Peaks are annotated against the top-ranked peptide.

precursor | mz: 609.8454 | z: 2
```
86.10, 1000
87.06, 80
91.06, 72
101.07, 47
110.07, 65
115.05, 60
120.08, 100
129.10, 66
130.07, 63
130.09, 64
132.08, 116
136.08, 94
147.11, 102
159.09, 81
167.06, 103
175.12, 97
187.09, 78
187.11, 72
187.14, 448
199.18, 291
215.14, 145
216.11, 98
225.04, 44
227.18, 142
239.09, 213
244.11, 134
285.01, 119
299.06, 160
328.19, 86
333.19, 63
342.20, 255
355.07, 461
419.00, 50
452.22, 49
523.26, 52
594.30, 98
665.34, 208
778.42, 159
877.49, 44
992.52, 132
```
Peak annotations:
175.12	y1 +R
452.22	y4 +GGY
523.26	y5 +A
594.30	y6 +A
665.34	y7 +A
778.42	y8 +I
877.49	y9 +V
992.52	y10 +D
227.18	b2 +IL
342.20	b3 +D
199.18	a2
87.06	int. GG-CO
115.05	int. GG
328.19	int. LDV
86.10	immonium L/I
136.08	immonium Y
Best candidate: ILDVIAAAGGYR
Estimated confidence: 99%
Competing matches: none found
Mods: none
Monoisotopic mass: 1217.6768 Da
Error: -0.5 ppm
Bonds covered: 8 of 11
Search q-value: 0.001
Protein match: Capsular polysaccharide biosynthesis protein (LMG27198_05800, A0A9W6GR89)
Measured neutral mass: 1217.676 Da
Order not fixed by the main ion series: G9-Y11

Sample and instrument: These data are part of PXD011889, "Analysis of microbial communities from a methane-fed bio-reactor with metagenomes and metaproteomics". Sample conditions: organism: bioreactor microbial community (Methylocystis, Pseudoxanthomonas, Meiothermus); treatment: methane with selenate as electron acceptor. Digestion was done with trypsin. These are HCD spectra acquired on Q Exactive Plus.